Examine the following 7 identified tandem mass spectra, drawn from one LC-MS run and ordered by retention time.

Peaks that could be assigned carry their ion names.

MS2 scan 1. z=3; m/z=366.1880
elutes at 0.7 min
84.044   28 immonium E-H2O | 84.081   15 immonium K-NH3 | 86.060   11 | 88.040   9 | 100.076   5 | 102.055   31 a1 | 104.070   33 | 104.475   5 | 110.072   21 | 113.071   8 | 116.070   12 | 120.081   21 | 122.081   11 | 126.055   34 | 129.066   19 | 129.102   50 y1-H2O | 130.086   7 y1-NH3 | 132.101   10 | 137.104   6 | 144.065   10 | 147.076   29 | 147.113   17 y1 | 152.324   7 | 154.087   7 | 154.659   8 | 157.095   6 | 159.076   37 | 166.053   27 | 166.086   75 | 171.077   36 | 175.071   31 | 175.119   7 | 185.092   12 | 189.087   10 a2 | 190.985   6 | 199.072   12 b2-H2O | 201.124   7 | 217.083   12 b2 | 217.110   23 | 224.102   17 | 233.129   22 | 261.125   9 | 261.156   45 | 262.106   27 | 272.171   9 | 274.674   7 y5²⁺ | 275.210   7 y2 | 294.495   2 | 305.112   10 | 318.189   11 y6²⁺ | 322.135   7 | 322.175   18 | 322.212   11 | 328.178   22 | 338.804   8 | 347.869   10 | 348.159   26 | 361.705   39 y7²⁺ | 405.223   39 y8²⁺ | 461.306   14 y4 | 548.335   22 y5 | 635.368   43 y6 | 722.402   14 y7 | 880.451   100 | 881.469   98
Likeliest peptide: ESASSSSSVKK [near certain, 99%]
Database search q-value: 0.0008
Protein's organism: Homo sapiens

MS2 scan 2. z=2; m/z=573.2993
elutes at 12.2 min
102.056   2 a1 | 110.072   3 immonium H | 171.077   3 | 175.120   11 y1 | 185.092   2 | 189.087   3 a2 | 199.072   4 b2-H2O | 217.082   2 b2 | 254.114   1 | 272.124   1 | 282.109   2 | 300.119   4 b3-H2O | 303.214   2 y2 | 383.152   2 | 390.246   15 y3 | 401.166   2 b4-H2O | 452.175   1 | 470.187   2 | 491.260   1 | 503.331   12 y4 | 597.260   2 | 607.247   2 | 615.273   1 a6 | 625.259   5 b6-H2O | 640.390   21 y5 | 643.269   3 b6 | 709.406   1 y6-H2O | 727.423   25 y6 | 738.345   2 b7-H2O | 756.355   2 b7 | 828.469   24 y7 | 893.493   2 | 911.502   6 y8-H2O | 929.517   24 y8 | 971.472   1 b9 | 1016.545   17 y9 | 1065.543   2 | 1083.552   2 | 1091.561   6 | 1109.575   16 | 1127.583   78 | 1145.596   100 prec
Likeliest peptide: ESTTSHISKR [near certain, 99%]
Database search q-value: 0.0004
Protein's organism: Homo sapiens

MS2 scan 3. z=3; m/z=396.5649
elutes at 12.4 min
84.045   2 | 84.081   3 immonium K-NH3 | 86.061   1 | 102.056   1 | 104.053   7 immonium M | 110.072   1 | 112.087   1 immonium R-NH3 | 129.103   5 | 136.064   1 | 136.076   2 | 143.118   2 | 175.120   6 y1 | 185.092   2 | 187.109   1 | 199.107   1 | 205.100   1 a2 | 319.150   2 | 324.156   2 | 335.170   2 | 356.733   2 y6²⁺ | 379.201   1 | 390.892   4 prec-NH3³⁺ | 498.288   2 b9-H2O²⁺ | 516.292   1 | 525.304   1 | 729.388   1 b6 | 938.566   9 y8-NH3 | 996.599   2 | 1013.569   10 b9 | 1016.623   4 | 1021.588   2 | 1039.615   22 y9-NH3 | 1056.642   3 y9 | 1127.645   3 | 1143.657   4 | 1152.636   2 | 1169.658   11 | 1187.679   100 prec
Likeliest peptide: MTSRPRGVKR [very likely, 90%]
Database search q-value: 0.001
Protein's organism: Homo sapiens

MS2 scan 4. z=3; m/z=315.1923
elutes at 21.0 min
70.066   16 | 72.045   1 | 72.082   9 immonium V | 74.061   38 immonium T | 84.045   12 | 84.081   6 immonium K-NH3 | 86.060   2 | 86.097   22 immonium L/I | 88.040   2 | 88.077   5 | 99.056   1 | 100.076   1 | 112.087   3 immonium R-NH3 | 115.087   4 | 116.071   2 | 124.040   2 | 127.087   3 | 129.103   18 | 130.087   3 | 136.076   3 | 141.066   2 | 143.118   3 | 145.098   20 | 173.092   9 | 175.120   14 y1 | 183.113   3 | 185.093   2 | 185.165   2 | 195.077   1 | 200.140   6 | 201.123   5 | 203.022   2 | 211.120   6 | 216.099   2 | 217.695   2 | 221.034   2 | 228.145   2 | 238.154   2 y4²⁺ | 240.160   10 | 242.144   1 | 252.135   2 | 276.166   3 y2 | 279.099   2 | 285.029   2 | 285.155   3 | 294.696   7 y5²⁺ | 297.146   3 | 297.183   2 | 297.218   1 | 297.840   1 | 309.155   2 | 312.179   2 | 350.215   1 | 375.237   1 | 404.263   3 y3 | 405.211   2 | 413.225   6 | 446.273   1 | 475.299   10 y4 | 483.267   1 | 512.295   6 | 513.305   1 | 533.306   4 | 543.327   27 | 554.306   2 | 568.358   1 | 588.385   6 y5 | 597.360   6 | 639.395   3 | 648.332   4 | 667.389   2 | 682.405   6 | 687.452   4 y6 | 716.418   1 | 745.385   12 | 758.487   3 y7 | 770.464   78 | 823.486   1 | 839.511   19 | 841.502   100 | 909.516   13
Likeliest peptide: NAAVIAKTR [very likely, 90%]
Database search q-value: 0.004
Protein's organism: Homo sapiens

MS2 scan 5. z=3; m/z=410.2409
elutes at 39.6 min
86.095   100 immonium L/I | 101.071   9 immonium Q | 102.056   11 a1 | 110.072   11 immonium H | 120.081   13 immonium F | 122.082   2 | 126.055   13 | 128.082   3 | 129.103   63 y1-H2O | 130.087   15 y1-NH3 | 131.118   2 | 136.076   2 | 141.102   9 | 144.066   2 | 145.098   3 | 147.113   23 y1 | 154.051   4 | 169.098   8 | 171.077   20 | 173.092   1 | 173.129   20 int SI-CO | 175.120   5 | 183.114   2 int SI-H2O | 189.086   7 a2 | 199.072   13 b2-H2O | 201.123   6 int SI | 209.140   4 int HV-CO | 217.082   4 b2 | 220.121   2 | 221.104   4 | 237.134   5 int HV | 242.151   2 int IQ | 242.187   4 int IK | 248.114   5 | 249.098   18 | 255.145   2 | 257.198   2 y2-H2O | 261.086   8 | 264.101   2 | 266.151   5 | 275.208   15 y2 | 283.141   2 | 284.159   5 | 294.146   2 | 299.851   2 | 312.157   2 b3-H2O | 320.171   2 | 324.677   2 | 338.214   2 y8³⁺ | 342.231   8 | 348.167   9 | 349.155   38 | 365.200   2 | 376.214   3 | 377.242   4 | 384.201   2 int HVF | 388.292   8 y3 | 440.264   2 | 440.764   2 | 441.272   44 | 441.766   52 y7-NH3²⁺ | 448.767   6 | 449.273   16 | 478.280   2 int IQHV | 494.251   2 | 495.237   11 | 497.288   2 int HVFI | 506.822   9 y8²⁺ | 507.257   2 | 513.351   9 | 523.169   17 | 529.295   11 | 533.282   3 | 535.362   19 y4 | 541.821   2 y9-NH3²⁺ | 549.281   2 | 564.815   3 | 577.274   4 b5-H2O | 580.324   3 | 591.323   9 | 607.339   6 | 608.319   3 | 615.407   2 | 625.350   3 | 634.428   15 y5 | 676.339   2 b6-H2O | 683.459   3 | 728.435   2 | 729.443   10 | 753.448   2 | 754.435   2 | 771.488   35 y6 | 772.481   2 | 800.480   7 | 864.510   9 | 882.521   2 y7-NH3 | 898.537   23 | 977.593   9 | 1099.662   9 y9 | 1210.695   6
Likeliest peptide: ESIQHVFIKK [near certain, 99%]
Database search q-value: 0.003
Protein's organism: Homo sapiens

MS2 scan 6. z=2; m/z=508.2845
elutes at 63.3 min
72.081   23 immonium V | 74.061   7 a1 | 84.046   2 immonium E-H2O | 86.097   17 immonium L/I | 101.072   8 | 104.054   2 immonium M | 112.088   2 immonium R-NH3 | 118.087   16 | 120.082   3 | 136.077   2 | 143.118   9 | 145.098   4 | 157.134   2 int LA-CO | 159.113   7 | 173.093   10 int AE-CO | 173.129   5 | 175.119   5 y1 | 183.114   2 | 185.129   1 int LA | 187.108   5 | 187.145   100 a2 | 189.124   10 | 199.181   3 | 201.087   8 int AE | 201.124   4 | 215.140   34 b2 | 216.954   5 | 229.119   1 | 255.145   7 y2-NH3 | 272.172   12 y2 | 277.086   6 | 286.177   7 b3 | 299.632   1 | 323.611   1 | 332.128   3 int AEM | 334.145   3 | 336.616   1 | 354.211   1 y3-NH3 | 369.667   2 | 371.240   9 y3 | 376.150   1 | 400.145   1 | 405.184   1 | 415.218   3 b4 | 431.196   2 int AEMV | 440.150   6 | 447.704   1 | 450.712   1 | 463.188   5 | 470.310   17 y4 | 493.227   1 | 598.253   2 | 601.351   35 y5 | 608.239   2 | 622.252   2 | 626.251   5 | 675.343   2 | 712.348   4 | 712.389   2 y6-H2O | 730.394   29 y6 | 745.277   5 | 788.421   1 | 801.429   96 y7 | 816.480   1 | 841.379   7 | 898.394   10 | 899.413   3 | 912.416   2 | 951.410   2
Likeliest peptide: TLAEMVVPR [near certain, 99%]
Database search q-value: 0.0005
Protein's organism: Homo sapiens

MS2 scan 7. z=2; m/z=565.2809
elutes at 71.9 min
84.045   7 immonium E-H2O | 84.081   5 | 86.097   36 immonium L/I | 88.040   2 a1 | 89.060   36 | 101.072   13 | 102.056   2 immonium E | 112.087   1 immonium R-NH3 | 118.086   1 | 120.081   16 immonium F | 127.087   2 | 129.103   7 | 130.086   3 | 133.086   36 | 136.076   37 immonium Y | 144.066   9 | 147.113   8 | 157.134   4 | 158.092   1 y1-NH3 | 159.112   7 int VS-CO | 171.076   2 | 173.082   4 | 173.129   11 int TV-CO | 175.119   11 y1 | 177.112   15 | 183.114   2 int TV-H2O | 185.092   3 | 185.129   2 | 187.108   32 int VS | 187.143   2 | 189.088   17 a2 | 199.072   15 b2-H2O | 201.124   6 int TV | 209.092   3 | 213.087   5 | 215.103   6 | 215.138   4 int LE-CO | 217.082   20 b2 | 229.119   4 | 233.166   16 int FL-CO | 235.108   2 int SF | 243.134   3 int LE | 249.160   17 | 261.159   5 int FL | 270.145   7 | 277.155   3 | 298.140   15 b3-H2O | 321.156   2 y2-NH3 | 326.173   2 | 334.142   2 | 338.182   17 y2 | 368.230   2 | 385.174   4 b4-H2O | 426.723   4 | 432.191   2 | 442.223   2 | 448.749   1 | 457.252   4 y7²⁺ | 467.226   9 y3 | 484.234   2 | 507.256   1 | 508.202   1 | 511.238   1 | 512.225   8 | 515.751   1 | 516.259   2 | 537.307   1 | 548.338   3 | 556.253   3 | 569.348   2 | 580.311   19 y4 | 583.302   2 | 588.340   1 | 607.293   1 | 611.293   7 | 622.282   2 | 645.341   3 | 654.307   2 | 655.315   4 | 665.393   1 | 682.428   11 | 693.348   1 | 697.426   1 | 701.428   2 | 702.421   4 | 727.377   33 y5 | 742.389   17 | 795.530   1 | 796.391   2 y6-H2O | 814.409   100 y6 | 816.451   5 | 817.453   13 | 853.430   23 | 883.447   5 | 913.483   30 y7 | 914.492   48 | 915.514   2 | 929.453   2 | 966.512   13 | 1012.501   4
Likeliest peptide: DTVSFLEYR [near certain, 99%]
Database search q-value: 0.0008
Protein's organism: Homo sapiens

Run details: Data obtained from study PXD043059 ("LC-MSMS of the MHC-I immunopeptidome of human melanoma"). Taxon: Homo sapiens. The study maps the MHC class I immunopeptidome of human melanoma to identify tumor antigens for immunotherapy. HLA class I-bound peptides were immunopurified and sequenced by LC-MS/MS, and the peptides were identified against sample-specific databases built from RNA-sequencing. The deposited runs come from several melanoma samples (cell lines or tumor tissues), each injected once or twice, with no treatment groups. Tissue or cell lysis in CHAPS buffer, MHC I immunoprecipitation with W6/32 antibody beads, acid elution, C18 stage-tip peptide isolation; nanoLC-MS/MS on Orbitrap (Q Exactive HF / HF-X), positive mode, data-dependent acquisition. Conditions of this sample: extract: MHC class I immunoprecipitated peptides. Measurement was carried out with no protease digestion.